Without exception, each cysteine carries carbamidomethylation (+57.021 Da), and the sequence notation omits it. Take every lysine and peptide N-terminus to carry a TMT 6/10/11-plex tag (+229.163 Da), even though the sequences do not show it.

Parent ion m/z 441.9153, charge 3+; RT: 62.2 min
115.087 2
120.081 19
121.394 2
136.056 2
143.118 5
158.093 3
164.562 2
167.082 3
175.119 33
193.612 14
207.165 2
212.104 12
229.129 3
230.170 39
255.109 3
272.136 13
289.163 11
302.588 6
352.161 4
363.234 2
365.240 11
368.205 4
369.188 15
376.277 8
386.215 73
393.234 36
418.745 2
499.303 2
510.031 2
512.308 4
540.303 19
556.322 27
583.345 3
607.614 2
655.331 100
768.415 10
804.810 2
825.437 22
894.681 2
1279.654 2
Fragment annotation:
* 175.119 = y1
* 289.163 = y2
* 386.215 = y3
* 193.612 = y3^2+
* 499.303 = y4
* 556.322 = y5
* 393.234 = b1
* 540.303 = b2
* 655.331 = b3
* 768.415 = b4
* 825.437 = b5
* 158.093 = y1-NH3
* 272.136 = y2-NH3
* 368.205 = y3-H2O
* 369.188 = y3-NH3
* 365.240 = a1
* 512.308 = a2
* 212.104 = int(PN)
* 120.081 = imm(F)
* 230.170 = tag ion
Ranked matches:
1) YFDLGLPNR, confident, 99%
Modifications: only the fixed ones; Formula: C59[13C]4H95N14[15N]O16; Calculated monoisotopic mass: 1322.7186 Da; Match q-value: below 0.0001; Protein match: Isocitrate dehydrogenase [NADP], mitochondrial (Idh2, P54071); Organism: Mus musculus

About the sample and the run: Taxon: Mus musculus. Conditions of this sample: material: skeletal muscle. Enzyme used for proteolysis: trypsin. Measured on Q Exactive HF.